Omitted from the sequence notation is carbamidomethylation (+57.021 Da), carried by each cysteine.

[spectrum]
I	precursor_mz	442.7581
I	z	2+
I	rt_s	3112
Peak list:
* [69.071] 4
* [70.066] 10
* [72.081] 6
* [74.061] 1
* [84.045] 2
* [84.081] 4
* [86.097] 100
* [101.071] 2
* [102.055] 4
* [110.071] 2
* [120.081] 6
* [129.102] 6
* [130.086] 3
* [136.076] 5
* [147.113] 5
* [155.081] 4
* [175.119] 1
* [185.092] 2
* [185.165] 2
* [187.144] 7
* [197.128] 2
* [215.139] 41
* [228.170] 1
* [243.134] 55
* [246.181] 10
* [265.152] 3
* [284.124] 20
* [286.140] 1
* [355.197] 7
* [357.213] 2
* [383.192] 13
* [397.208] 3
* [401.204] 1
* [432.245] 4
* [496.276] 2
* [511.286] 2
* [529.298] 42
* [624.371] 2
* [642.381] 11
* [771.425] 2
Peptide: IEIPGEVK
Est. probability: 99%
Elemental formula: C40H69N9O13 | Bonds covered: 6 of 7 | Precursor neutral mass: 883.502 Da | Order not shown by the fragments: G5-E6
Fragment ions: 70.066 is P immonium | 72.081 is V immonium | 84.045 is E-H2O immonium | 84.081 is K-NH3 immonium | 86.097 is L/I immonium | 102.055 is E immonium | 129.102 is y_1-H2O | 130.086 is y_1-NH3 | 147.113 is y_1 | 155.081 is internal-PG | 215.139 is a_2 | 228.170 is y_2-H2O | 243.134 is b_2 | 246.181 is y_2 | 265.152 is y_5^2 | 284.124 is internal-PGE | 286.140 is internal-GEV | 357.213 is y_3-H2O | 383.192 is internal-PGEV | 397.208 is internal-EIPG | 432.245 is y_4 | 511.286 is y_5-H2O | 529.298 is y_5 | 624.371 is y_6-H2O | 642.381 is y_6 | 771.425 is y_7

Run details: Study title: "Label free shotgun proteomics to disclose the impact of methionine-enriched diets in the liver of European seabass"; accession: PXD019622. Species sampled: Dicentrarchus labrax. Conditions of this sample: material: liver; time: 85 days of feeding. Digestion of the proteins employed trypsin. The peptides were measured on Q Exactive.